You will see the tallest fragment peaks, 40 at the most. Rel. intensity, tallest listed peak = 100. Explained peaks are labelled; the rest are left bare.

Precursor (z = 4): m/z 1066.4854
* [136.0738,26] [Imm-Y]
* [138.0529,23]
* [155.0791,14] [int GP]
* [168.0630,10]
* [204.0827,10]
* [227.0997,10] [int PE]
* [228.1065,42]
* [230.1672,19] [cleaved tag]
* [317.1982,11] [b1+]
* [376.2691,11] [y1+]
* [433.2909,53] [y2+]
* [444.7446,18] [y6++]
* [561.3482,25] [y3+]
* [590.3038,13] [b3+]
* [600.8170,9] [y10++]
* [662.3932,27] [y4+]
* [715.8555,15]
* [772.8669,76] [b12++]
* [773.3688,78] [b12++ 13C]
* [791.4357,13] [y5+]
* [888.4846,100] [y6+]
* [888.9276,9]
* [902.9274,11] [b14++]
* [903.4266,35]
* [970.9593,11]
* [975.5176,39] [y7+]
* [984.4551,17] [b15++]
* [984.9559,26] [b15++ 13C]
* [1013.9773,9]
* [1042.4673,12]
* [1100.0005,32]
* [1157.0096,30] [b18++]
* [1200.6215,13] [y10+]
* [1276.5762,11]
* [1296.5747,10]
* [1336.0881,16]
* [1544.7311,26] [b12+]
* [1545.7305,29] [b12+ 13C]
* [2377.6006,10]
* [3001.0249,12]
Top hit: [TMT6plex]-SWSPTGERLGEDPYYTEN[Deamidated]GGGQGYSSGPGASPETQGK[TMT6plex]
ID confidence: low, 40%
Neutral mass: 4261.912 Da

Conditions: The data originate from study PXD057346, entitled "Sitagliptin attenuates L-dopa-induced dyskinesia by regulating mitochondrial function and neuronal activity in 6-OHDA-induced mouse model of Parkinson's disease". The origin of the sample is Mus musculus. Sample conditions: run type: fraction series; material: striatum; mixed conditions: vehicle + L-dopa and sitagliptin + L-dopa; fraction: fraction 05. Cleavage enzyme: trypsin. The measurements used Orbitrap Exploris 240 as the mass spectrometer and HCD for fragmentation.